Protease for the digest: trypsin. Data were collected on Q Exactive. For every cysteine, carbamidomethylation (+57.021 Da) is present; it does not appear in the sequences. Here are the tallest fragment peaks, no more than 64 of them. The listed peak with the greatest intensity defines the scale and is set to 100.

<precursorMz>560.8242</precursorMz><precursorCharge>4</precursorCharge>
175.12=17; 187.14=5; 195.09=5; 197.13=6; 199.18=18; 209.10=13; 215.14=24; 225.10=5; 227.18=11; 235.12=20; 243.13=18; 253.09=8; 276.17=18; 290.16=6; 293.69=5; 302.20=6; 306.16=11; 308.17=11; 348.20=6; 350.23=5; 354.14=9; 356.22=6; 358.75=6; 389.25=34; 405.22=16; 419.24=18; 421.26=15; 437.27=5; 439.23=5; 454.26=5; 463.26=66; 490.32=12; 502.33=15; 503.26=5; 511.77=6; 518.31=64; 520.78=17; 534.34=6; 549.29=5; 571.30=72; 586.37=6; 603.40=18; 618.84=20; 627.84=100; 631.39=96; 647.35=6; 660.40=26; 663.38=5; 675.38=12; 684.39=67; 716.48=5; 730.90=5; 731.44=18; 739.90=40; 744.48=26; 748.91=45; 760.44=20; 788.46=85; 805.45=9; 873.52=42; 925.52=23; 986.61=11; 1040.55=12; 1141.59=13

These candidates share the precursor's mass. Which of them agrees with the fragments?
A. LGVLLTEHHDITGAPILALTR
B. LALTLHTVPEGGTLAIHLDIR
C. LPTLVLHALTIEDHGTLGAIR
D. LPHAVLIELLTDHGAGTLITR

Option: D; peptide: LPHAVLIELLTDHGAGTLITR. Count of matched b and y ions: 3 for A, 1 for B, 1 for C and 25 for D.

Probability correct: 99%
Fragment matches: 627.84: y12^2, 631.39: b6, 788.46: y8, 571.30: y11^2, 684.39: y13^2, 463.26: y9^2, 518.31: b5, 748.91: y14^2, 873.52: b8, 739.90: y14-18^2, 389.25: y3, 744.48: b7, 660.40: y6, 215.14: internal-LT, 925.52: y9, 618.84: y12-18^2, 235.12: internal-PH, 243.13: internal-IE, 603.40: a6, 276.17: y2, 731.44: y7, 199.18: internal-LI-28, 419.24: b4, 520.78: y10^2, 175.12: y1, 405.22: internal-PHAV, 421.26: internal-HAVL, 502.33: y4, 209.10: internal-HA, 1141.59: y11, 1040.55: y10, 490.32: a5, 675.38: y13-18^2, 308.17: internal-HAV, 986.61: b9, 306.16: internal-PHA, 227.18: internal-LI, 805.45: y15^2, 354.14: internal-TDH, 253.09: internal-DH, 197.13: internal-LT-18, 356.22: internal-LIE, 511.77: y10-18^2, 348.20: b3, 454.26: y9-18^2, 195.09: internal-HG, 225.10: internal-DH-28, 187.14: internal-LT-28, 716.48: a7, 437.27: b8^2